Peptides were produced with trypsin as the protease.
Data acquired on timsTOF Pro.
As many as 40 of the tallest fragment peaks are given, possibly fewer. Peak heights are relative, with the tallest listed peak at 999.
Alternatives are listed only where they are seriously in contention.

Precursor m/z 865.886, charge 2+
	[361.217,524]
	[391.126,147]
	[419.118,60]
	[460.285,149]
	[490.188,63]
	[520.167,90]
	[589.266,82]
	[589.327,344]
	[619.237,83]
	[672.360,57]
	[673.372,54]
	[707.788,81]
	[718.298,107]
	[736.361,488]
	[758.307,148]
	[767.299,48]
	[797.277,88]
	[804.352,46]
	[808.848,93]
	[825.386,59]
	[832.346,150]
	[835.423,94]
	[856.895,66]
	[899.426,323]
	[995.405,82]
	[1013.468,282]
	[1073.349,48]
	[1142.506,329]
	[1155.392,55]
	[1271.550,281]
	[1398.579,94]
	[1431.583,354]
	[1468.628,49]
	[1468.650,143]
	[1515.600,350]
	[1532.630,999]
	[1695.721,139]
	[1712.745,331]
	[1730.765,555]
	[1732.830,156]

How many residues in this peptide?
Residues: 14.

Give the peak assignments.
y3 at 361.217; y4 at 460.285; y5 at 589.327; y6 at 736.361; y7 at 899.426; y8 at 1013.468; y9 at 1142.506; y10 at 1271.550; y11 at 1431.583; y12 at 1532.630; b5 at 589.266; b6 at 718.298; b7 at 832.346; b8 at 995.405; y6-CH4SO at 672.360; y7-CH4SO at 835.423; y11-NH3 2+ at 707.788; y12-CH4SO at 1468.628; y12-NH3 at 1515.600; y12-NH3 2+ at 758.307; a7 at 804.352; precursor at 1730.765; internal TC[Carbamidomethyl]E at 391.126; internal C[Carbamidomethyl]EE at 419.118; internal TC[Carbamidomethyl]EE at 520.167

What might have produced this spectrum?
VVTC[Carbamidomethyl]EENYM[Oxidation]EVSVR
Chance of being right: 99%
Also possible: -

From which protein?
Zona pellucida protein AX 4 isoform X1 (zpax4, A0A6P6PNG0, Carassius auratus), residues 146 to 159 (shared; other genes: 7).

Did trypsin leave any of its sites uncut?
No.